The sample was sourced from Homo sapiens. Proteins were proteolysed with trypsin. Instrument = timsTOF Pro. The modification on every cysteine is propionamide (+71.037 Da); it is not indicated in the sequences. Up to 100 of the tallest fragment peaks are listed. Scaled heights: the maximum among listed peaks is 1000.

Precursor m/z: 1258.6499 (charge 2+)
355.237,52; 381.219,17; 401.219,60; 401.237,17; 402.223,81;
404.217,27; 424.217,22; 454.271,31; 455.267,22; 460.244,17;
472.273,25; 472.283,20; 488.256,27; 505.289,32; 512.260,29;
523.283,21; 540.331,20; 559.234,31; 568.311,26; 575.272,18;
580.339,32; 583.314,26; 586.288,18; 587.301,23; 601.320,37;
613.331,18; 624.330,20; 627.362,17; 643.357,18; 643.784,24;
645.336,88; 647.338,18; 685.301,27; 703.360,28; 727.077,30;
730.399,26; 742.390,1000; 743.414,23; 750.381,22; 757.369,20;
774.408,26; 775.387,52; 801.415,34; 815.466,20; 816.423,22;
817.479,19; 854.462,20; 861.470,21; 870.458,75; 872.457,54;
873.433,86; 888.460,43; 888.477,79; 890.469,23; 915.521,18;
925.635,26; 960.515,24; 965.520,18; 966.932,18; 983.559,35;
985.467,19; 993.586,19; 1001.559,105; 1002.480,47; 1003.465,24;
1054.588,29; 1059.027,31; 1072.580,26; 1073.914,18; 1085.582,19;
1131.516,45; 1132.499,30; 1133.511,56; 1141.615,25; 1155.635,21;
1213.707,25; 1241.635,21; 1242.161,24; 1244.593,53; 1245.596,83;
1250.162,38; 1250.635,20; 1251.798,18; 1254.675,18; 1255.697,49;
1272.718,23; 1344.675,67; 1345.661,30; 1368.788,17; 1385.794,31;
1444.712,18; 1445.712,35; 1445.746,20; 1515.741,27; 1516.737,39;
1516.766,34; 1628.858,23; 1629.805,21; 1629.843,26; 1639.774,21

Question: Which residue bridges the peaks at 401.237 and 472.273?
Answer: They sit 71.036 apart, and that matches alanine (A) (residue mass 71.037).

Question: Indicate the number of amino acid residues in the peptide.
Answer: 23 residues long.

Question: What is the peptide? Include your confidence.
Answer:
1) LSTVASTDILATVLEEMPPFPER (prob. 0.99)

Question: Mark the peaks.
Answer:
y(6) 742.390
b(10) 1001.559
y(5) 645.336
y(7) 873.433
b(9)-H2O 870.458
y(3) 401.219
y(10) 1244.593
b(8) 775.387
y(8) 1002.480
y(9) 1131.516
b(9) 888.460
y(13)+i 1516.737
prec-NH3^2 1250.162
b(10)-H2O 983.559
b(5)-H2O 454.271
b(14) 1385.794
b(11)-H2O 1054.588
y(13) 1515.741
b(11) 1072.580
b(5) 472.273
y(14) 1628.858
b(13) 1272.718
b(12)-H2O 1155.635
b(8)-H2O 757.369
y(12) 1444.712
b(13)-H2O 1254.675
b(4) 401.237

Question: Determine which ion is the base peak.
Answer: The peak at m/z 742.390 is y(6): the last 6 residues (PPFPER), charge 1+.

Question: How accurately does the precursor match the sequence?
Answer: We calculate m/z 1258.6513, so the error is -1.1 ppm.

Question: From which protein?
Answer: AP-2 complex subunit alpha-2 (AP2A2, O94973), residues 585 to 607.